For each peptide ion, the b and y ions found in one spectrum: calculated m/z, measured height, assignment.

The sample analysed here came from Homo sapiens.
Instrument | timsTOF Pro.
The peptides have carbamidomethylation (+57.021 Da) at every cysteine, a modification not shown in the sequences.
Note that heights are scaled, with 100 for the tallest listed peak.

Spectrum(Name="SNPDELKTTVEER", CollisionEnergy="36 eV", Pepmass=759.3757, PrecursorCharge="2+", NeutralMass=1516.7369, msms=[(304.162, 82, "y2"), (433.204, 100, "y3"), (543.205, 8, "b5"), (633.320, 33, "y5"), (656.289, 44, "b6"), (734.368, 82, "y6"), (784.384, 46, "b7"), (862.463, 67, "y7"), (885.431, 46, "b8"), (975.547, 22, "y8"), (1085.547, 40, "b10"), (1104.589, 19, "y9"), (1219.616, 16, "y10"), (1316.669, 23, "y11")])

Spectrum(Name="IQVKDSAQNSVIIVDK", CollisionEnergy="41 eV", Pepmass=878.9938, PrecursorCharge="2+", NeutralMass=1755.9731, msms=[(242.150, 59, "b2"), (262.140, 51, "y2"), (341.218, 45, "b3"), (361.208, 60, "y3"), (469.313, 7, "b4"), (474.292, 100, "y4"), (584.340, 30, "b5"), (587.376, 20, "y5"), (671.372, 14, "b6"), (742.409, 17, "b7"), (870.468, 59, "b8"), (887.520, 34, "y8"), (1015.578, 7, "y9"), (1071.543, 23, "b10"), (1086.615, 15, "y10"), (1173.647, 16, "y11"), (1283.695, 7, "b12"), (1288.674, 14, "y12"), (1396.779, 44, "b13"), (1416.769, 29, "y13"), (1515.838, 15, "y14")])

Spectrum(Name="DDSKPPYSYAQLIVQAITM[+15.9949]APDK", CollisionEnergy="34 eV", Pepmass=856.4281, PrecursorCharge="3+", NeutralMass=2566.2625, msms=[(262.140, 100, "y2"), (359.193, 33, "y3"), (430.230, 45, "y4"), (446.188, 57, "b4"), (543.241, 24, "b5"), (562.748, 61, "b10^2"), (577.265, 62, "y5"), (601.826, 55, "y11^2"), (626.778, 41, "b11^2"), (678.313, 92, "y6"), (683.320, 38, "b12^2"), (739.862, 93, "b13^2"), (789.396, 34, "b14^2"), (791.397, 40, "y7"), (862.434, 47, "y8"), (888.944, 41, "b16^2"), (890.389, 10, "b8"), (945.486, 56, "b17^2"), (990.492, 47, "y9"), (1053.452, 35, "b9"), (1061.548, 63, "y19^2"), (1089.561, 20, "y10"), (1124.490, 45, "b10"), (1202.645, 31, "y11"), (1252.548, 37, "b11"), (1315.729, 8, "y12"), (1365.632, 24, "b12"), (1478.716, 9, "b13")])

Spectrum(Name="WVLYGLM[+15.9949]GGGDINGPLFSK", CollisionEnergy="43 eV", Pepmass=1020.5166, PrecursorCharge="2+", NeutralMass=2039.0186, msms=[(234.145, 95, "y2"), (286.155, 100, "b2"), (381.213, 79, "y3"), (399.239, 47, "b3"), (494.297, 10, "y4"), (562.302, 45, "b4"), (591.350, 22, "y5"), (619.324, 9, "b5"), (648.372, 66, "y6"), (732.408, 45, "b6"), (762.414, 55, "y7"), (875.499, 40, "y8"), (879.443, 59, "b7"), (936.465, 45, "b8"), (990.525, 18, "y9"), (993.486, 9, "b9"), (1047.547, 23, "y10"), (1104.568, 20, "y11"), (1161.590, 13, "y12"), (1165.535, 22, "b11"), (1278.619, 65, "b12"), (1421.709, 28, "y14"), (1449.683, 56, "b14"), (1478.731, 55, "y15")])

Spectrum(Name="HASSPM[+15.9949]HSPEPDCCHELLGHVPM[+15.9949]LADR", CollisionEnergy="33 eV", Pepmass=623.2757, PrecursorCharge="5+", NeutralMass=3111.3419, msms=[(209.103, 34, "b2"), (290.146, 38, "y2"), (296.135, 31, "b3"), (359.681, 78, "y6^2"), (361.183, 44, "y3"), (382.661, 49, "b7^2"), (383.167, 40, "b4"), (426.177, 80, "b8^2"), (474.267, 100, "y4"), (480.220, 28, "b5"), (539.225, 34, "b10^2"), (587.751, 43, "b11^2"), (619.340, 30, "y11^2"), (621.302, 64, "y5"), (627.255, 92, "b6"), (645.264, 37, "b12^2"), (683.861, 55, "y12^2"), (718.355, 57, "y6"), (725.280, 6, "b13^2"), (764.314, 15, "b7"), (817.424, 20, "y7"), (851.346, 24, "b8"), (938.346, 42, "b16^2"), (954.483, 28, "y8"), (969.935, 15, "y16^2"), (994.888, 41, "b17^2"), (1011.504, 43, "y9"), (1018.461, 55, "y17^2"), (1077.442, 6, "b10"), (1079.941, 38, "b19^2"), (1131.509, 28, "y19^2"), (1237.672, 13, "y11")])

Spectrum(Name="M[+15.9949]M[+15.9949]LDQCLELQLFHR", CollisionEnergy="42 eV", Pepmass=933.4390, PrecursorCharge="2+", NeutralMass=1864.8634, msms=[(295.078, 100, "b2"), (312.178, 47, "y2"), (408.162, 23, "b3"), (459.246, 47, "y3"), (523.189, 56, "b4"), (572.330, 33, "y4"), (651.248, 6, "b5"), (700.389, 39, "y5"), (811.278, 27, "b6"), (813.473, 68, "y6"), (924.362, 38, "b7"), (942.516, 31, "y7"), (1053.405, 12, "b8"), (1055.600, 7, "y8"), (1166.489, 22, "b9"), (1215.630, 13, "y9"), (1294.548, 23, "b10"), (1343.689, 7, "y10"), (1458.716, 13, "y11"), (1691.759, 20, "b13")])

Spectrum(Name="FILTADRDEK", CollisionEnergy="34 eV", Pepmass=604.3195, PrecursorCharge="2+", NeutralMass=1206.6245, msms=[(261.160, 50, "b2"), (276.155, 23, "y2"), (374.244, 10, "b3"), (391.182, 7, "y3"), (475.292, 7, "b4"), (547.283, 19, "y4"), (661.356, 10, "b6"), (662.310, 23, "y5"), (733.348, 44, "y6"), (834.395, 61, "y7"), (932.484, 29, "b8"), (947.479, 100, "y8"), (1060.563, 16, "y9"), (1061.526, 3, "b9")])